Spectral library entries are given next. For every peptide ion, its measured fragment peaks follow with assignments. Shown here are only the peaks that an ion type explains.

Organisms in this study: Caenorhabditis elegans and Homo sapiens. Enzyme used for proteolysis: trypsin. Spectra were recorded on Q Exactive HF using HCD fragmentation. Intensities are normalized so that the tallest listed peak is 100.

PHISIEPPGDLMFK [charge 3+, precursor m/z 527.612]
110.072	29	imm. H
120.081	75	imm. F
129.103	49	y1-H2O
130.087	33	y1-NH3
147.113	51	y1
155.082	6	internal-PG
173.129	10	internal-IS-CO
201.123	13	internal-IS
207.125	9	a2
223.155	6	internal-HI-CO
227.102	10	internal-EP
235.120	100	b2
251.151	12	internal-HI
270.109	26	internal-PGD
294.182	20	y2
348.204	23	b3
367.162	14	internal-PPGD
383.193	23	internal-PGDL
404.208	25	y7^2
417.226	30	b4-H2O
425.223	10	y3
435.235	25	b4
452.734	33	y8^2
514.231	21	internal-PGDLM
530.311	22	b5-H2O
538.306	10	y4
548.318	13	b5
649.367	10	a6
659.351	12	b6-H2O
661.299	9	internal-PGDLMF
677.362	22	b6
710.356	15	y6
807.410	61	y7
904.458	22	y8
Conf.: 99%